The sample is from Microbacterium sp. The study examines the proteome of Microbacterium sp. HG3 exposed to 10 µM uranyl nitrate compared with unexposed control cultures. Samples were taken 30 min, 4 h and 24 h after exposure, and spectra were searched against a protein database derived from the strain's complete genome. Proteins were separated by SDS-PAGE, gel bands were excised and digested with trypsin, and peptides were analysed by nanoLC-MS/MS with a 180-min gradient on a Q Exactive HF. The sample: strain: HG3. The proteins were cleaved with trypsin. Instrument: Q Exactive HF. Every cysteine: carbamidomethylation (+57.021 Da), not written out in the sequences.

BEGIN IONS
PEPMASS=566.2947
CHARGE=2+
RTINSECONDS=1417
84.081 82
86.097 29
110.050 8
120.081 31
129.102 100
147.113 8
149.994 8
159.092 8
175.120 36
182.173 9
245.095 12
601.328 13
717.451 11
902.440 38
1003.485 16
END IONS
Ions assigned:
  84.081 imm(K-NH3)
  86.097 imm(L/I)
  159.092 imm(W)
  175.120 y1
  601.328 y5
  902.440 y7
  1003.485 y8
Plausible peptides: {"KTWDSLPER": 0.99}
Modifications: none; Elemental formula: C50H78N14O16; Theoretical neutral mass: 1130.5720 Da; Error: +2.5 ppm; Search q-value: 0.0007; Measured neutral mass: 1130.575 Da